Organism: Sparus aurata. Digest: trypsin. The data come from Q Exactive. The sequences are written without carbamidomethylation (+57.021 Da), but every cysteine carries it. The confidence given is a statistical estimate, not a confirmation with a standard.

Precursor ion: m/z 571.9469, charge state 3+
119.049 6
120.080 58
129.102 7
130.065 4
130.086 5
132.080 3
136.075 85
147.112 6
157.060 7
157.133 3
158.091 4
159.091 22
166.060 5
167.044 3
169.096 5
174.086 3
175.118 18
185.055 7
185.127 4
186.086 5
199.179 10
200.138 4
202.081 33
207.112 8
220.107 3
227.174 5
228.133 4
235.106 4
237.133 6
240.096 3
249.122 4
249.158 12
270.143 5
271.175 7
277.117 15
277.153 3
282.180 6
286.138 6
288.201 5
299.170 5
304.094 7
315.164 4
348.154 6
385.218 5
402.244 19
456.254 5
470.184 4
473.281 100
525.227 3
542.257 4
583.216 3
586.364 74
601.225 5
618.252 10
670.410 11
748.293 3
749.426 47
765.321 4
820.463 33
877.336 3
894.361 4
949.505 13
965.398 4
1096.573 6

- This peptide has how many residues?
  The peptide is 15 residues long.

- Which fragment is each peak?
  120.080 [Imm-F]; 136.075 [Imm-Y]; 157.133 [IA-CO internal]; 158.091 [y(1)-NH3]; 174.086 [a(2)]; 175.118 [y(1)]; 185.055 [b(2)-NH3]; 185.127 [IA internal]; 186.086 [AN internal]; 200.138 [NI-CO internal]; 202.081 [b(2)]; 207.112 [AY-CO internal]; 228.133 [NI internal]; 235.106 [AY internal]; 249.122 [FE-CO internal]; 249.158 [YI-CO internal]; 271.175 [y(2)-NH3]; 277.117 [FE internal]; 277.153 [YI internal]; 286.138 [IDG internal]; 288.201 [y(2)]; 299.170 [IAN internal]; 304.094 [DGM internal]; 315.164 [b(3)]; 348.154 [FEA internal]; 385.218 [y(3)-NH3]; 402.244 [y(3)]; 456.254 [y(4)-NH3]; 470.184 [b(5)-NH3]; 473.281 [y(4)]; 586.364 [y(5)]; 601.225 [b(6)-NH3]; 618.252 [b(6)]; 748.293 [b(7)-NH3]; 749.426 [y(6)]; 765.321 [b(7)]; 820.463 [y(7)]; 877.336 [b(8)-NH3]; 894.361 [b(8)]; 949.505 [y(8)]; 965.398 [b(9)]; 1096.573 [y(9)]

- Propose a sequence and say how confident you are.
  SNIDGMFEAYIANLR [99%]

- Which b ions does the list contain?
  b2, b3, b6, b7, b8 and b9.

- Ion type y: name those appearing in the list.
  y1, y2, y3, y4, y5, y6, y7, y8 and y9.